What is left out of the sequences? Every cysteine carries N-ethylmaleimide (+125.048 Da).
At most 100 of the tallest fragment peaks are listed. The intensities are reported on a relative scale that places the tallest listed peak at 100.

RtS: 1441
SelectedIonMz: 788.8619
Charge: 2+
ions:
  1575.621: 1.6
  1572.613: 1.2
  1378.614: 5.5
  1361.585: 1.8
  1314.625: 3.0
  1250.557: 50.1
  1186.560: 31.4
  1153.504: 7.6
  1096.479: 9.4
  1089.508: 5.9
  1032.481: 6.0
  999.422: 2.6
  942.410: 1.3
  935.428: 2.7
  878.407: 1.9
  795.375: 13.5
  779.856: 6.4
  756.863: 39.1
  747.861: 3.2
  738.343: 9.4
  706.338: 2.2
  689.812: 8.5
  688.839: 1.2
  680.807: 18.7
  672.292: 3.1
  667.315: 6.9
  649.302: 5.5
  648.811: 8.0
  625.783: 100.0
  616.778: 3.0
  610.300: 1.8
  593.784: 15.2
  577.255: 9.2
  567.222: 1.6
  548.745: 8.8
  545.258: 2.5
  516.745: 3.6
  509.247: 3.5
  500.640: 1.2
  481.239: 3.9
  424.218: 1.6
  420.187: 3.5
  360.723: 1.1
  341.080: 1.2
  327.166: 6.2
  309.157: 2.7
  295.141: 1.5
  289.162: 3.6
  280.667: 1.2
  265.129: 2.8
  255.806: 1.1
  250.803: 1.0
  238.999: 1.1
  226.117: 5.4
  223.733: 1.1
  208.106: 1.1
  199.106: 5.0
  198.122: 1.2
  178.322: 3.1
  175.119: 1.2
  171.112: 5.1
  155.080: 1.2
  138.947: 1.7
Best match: TPQPGPGM(ox)GAGTGYGGR
Match probability: 99%
Theoretical neutral mass: 1575.7100 Da; Mass error: -0.5 ppm; Intensity explained: 88%; Backbone bonds with an ion: 12 of 16; Stretches of unproven order: T1-P2, G9-A10, G13-Y14
Annotated peaks:
- 175.119: y1 +R
- 289.162: y3 +GG
- 509.247: y5 +GY
- 610.300: y6 +T
- 667.315: y7 +G
- 795.375: y9 +GA
- 942.410: y10 +M(ox)
- 999.422: y11 +G
- 1096.479: y12 +P
- 548.745: y12^2
- 1153.504: y13 +G
- 577.255: y13^2
- 1250.557: y14 +P
- 625.783: y14^2
- 1378.614: y15 +Q
- 689.812: y15^2
- 199.106: b2 +TP
- 327.166: b3 +Q
- 424.218: b4 +P
- 481.239: b5 +G
- 649.302: y7-H2O
- 878.407: y10-CH4SO
- 935.428: y11-CH4SO
- 1032.481: y12-CH4SO
- 516.745: y12-CH4SO^2
- 1089.508: y13-CH4SO
- 545.258: y13-CH4SO^2
- 1186.560: y14-CH4SO
- 593.784: y14-CH4SO^2
- 616.778: y14-H2O^2
- 1314.625: y15-CH4SO
- 1361.585: y15-NH3
- 680.807: y15-H2O^2
- 309.157: b3-H2O
- 171.112: a2
- 756.863: precursor-CH4SO^2
- 779.856: precursor-H2O^2
- 155.080: internal PG
- 198.122: internal PQ-CO
- 226.117: internal PQ

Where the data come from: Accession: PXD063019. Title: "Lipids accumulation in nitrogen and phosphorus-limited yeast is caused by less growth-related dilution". Organisms in this study: Yarrowia lipolytica and Rhodotorula toruloides. Conditions of this sample: strain: IFO0880; material: cells; method: label-free data-dependent acquisition, Orbitrap Fusion Lumos. Digestion was done with trypsin. Fragmentation mode: HCD.